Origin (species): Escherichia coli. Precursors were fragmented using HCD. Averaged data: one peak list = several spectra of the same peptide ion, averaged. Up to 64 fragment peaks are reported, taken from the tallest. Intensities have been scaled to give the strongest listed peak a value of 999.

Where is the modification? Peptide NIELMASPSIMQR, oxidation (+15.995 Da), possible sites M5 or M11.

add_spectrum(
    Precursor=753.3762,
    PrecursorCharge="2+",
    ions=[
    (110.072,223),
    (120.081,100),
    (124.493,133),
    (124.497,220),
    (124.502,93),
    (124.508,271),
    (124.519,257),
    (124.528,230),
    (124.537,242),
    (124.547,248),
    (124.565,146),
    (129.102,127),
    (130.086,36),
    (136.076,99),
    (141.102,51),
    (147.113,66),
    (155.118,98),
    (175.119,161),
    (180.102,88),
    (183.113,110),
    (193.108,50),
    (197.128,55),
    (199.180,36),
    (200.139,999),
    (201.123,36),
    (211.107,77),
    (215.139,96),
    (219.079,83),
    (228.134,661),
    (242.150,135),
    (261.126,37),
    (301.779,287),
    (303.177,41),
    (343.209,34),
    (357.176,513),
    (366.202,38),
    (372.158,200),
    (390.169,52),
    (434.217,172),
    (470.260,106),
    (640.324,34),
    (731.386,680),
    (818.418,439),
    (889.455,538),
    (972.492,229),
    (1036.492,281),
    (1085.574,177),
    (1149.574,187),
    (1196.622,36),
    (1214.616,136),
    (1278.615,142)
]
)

The modification must be on M5, not on M11, to fit y6 at 731.386, y7 at 818.418 and y8 at 889.455. The modification is placed on M5, which gives NIELM[+15.9949]ASPSIMQR.

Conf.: very high
Fragment ions: 175.119 (y1), 183.113 (internal SI-H2O), 200.139 (a2), 201.123 (internal SI), 211.107 (b2-NH3), 219.079 (internal M[+15.9949]A), 228.134 (b2), 261.126 (internal LM[+15.9949]), 303.177 (y2), 357.176 (b3), 372.158 (internal ELM[+15.9949]-H2O), 390.169 (internal ELM[+15.9949]), 434.217 (y3), 470.260 (b4), 731.386 (y6), 818.418 (y7), 889.455 (y8), 972.492 (y9-CH4SO), 1036.492 (y9), 1085.574 (y10-CH4SO), 1149.574 (y10), 1214.616 (y11-CH4SO), 1278.615 (y11)